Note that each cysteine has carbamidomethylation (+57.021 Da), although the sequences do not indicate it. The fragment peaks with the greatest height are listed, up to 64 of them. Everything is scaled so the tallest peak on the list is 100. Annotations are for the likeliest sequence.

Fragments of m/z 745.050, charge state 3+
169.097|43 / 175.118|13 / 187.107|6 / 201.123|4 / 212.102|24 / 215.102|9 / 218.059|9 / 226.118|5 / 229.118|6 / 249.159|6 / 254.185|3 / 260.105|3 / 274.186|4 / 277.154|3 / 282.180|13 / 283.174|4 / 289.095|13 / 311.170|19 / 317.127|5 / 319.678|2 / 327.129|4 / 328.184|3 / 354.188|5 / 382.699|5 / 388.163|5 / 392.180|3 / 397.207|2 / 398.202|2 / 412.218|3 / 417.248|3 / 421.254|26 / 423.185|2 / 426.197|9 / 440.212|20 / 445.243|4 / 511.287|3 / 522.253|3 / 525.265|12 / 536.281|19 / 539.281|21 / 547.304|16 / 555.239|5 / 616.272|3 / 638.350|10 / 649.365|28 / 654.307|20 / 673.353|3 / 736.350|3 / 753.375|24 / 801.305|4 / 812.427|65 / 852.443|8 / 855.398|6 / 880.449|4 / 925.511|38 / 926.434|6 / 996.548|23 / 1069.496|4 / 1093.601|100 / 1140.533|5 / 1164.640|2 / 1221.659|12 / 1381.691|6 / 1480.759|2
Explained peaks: 175.118 is y1, 274.186 is y2, 421.254 is y3, 536.281 is y4, 649.365 is y5, 812.427 is y6, 925.511 is y7, 996.548 is y8, 1093.601 is y9, 547.304 is y9++, 1164.640 is y10, 1221.659 is y11, 1381.691 is y12, 1480.759 is y13, 215.102 is b2, 426.197 is b4, 525.265 is b5, 654.307 is b6, 753.375 is b7, 852.443 is b8, 1069.496 is b10, 1140.533 is b11, 398.202 is y6-NH3++, 736.350 is b7-NH3, 187.107 is a2, 169.097 is int. AP, 201.123 is int. VE-CO, 212.102 is int. PN, 218.059 is int. CG, 226.118 is int. GAP, 229.118 is int. VE, 249.159 is int. IY-CO, 260.105 is int. VC, 277.154 is int. IY, 282.180 is int. PAI, 289.095 is int. CGA, 311.170 is int. PNV, 317.127 is int. VCG, 327.129 is int. DPN, 328.184 is int. VEV, 388.163 is int. VCGA, 392.180 is int. YLD, 440.212 is int. PNVE, 445.243 is int. PAIY, 539.281 is int. PNVEV, 638.350 is int. PNVEVV, 673.353 is int. PAIYLD
Top candidate: VDPNVEVVCGAPAIYLDFVR
Probability: 0.99
Other contenders: none
Molecular formula: C101H157N25O30S; Calculated mass: 2232.1249 Da; Share of listed intensity explained: 92%; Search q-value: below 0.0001; Source protein: Triosephosphate isomerase (TPI1, A0A671Y7U2)

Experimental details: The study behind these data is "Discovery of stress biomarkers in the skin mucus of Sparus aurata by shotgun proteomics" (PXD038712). The sample material stems from Sparus aurata. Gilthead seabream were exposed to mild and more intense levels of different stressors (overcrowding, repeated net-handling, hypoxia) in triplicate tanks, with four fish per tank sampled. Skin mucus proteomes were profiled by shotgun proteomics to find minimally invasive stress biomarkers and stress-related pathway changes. Experimental condition: material: skin mucus; treatment: hypoxia. The protein sample was treated with trypsin for digestion. The measurements were made on Q Exactive.